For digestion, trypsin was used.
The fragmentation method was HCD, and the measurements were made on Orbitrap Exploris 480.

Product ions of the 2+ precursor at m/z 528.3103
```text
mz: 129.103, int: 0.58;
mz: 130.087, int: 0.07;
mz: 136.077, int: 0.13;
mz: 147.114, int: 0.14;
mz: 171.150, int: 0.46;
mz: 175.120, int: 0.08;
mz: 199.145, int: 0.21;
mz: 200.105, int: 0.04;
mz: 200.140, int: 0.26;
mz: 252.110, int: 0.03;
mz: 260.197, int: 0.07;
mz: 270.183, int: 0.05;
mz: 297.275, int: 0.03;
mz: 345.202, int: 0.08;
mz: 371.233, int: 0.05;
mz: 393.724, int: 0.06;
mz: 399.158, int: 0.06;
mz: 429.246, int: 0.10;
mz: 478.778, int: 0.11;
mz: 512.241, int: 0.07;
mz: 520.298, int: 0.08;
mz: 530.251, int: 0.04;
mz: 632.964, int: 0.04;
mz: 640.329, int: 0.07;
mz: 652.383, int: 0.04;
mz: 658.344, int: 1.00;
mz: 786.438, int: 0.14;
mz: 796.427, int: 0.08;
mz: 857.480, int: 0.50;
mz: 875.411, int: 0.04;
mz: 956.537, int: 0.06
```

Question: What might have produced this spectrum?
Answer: VVAKPGDELK 99%

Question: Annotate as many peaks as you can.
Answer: 129.10 y1-H2O, 130.09 y1-NH3, 147.11 y1, 171.15 a2, 199.15 b2, 200.14 int AK, 260.20 y2, 270.18 b3, 371.23 y3-H2O, 393.72 y7++, 429.25 y8++, 478.78 y9++, 512.24 int PGDEL, 640.33 y6-H2O, 658.34 y6, 786.44 y7, 796.43 b8, 857.48 y8, 956.54 y9

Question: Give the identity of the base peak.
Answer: For m/z 658.344, the assignment is y6: the last 6 residues (PGDELK), charge 1+.

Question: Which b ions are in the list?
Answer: b2, b3 and b8.